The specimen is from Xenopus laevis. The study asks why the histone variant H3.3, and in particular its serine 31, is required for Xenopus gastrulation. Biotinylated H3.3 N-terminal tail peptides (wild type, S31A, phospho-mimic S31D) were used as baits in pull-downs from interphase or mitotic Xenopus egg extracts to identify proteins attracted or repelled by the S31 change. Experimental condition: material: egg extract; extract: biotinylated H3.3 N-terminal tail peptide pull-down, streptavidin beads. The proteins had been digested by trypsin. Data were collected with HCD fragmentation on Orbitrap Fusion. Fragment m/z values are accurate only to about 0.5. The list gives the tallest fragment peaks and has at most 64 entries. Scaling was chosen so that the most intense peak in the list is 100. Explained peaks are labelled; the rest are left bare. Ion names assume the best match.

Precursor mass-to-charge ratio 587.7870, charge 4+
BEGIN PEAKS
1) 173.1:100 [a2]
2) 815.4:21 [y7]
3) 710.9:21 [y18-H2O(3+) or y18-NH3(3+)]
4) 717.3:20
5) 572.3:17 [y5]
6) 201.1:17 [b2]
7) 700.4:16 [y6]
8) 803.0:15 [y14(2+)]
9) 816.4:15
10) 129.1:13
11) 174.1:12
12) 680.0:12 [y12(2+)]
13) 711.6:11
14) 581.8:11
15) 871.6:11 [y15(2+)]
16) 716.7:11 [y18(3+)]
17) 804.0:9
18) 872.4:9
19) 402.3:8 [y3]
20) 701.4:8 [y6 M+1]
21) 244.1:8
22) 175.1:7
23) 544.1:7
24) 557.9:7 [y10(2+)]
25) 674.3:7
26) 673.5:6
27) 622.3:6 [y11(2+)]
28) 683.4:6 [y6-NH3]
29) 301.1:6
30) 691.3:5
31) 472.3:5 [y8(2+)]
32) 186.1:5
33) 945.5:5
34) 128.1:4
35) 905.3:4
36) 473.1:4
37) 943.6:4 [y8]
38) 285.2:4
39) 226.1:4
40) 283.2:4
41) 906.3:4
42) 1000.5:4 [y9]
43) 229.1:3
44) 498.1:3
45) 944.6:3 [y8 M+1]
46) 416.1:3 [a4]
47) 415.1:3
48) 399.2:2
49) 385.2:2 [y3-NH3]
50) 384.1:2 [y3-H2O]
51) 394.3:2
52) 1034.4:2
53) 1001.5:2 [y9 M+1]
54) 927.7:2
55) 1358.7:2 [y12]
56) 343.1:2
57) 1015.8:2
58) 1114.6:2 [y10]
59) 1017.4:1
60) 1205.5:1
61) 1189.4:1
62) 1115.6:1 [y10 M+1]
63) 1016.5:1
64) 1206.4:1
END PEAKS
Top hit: SLENYHFVDENGKDQGINIR
Confidence in the match: firm
Mods: none; Elemental formula: C101H154N30O35; Calculated monoisotopic mass: 2347.1193 Da; Error: -0.2 ppm; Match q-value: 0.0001; Neutral mass: 2347.119 Da; Order taken from the database: S1-L2, E3-Y5, F7-V8, G16-I17, N18-R20